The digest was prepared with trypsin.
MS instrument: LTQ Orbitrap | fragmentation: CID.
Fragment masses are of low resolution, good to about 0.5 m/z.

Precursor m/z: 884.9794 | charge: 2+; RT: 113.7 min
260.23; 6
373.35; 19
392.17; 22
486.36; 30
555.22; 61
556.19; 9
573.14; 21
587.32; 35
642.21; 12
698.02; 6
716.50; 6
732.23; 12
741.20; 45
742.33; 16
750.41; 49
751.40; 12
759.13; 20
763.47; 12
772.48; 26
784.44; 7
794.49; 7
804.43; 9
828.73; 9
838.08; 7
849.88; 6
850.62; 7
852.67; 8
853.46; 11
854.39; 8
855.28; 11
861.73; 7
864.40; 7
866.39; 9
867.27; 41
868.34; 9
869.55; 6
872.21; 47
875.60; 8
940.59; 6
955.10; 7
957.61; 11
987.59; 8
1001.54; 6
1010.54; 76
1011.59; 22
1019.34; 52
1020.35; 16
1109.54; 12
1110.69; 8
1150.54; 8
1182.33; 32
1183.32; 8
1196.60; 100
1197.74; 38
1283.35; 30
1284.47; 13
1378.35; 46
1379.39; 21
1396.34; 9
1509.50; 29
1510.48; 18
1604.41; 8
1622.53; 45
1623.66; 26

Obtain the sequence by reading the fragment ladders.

Neutral mass 1767.944 Da (precursor m/z 884.9794, 2+).

y series read C-terminus first; origin at water plus a proton (19.018):
y2 260.23: +241.21 = a mass that would fit K/Q + L/I
y3 373.35: +113.12 = L/I
y4 486.36: +113.01 = L/I
y5 587.32: +100.96 = T
y6 750.41: +163.09 = Y
y8 1010.54: +260.13 = a mass that would fit E + M, or F + L/I, or L/I + M(+15.99), or P + Y
y9 1109.54: +99.00 = V
y10 1196.60: +87.06 = S
How far from the last y ion to MH+? 572.35 = a gap of unknown composition

We read the b series from the N-terminus, starting from a proton (1.007):
b 573.14: +572.13 = a gap of unknown composition
b 759.13: +185.99 = a mass that would fit W, or A + D, or E + G, or S + V
b 872.21: +113.08 = L/I
b 1019.34: +147.13 = F
b 1182.33: +162.99 = Y
b 1283.35: +101.02 = T
b 1396.34: +112.99 = L/I
b 1509.50: +113.16 = L/I
b 1622.53: +113.03 = L/I
From the last b ion up to MH+ less water: 128.41 = K/Q

Putting the steps together: [572.13]SVLFYTLLL(K/Q). This is not a full sequence. Any L could be I.

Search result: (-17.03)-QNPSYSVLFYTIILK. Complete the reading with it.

Gap 572.13 -> (-17.03)-QNPSY (572.223)
Its calculated mass is 1767.945 Da, and the precursor gives 1767.944.

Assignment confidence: 0.99
Peak assignments: {"y10": 1196.60, "y8": 1010.54, "y9^2+ or b5-18": 555.22, "b9": 1019.34, "y6": 750.41, "b8": 872.21, "b7-18": 741.20, "b14": 1622.53, "y10 M+1": 1197.74, "y5": 587.32, "b10": 1182.33, "b11": 1283.35, "y4": 486.36, "b13": 1509.50, "y13^2+": 772.48, "b14 M+1": 1623.66, "b4-18": 392.17, "y8 M+1": 1011.59, "b5": 573.14, "b7": 759.13, "y3": 373.35, "b13 M+1": 1510.48, "b9 M+1": 1020.35, "b7-18 M+1": 742.33, "b11 M+1": 1284.47, "y6-18": 732.23, "y6 M+1": 751.40, "y9": 1109.54, "y13-18^2+": 763.47, "b6-18": 642.21, "b8-17": 855.28, "b12": 1396.34, "b10 M+1": 1183.32, "y9 M+1": 1110.69, "y2": 260.23, "b9-18": 1001.54}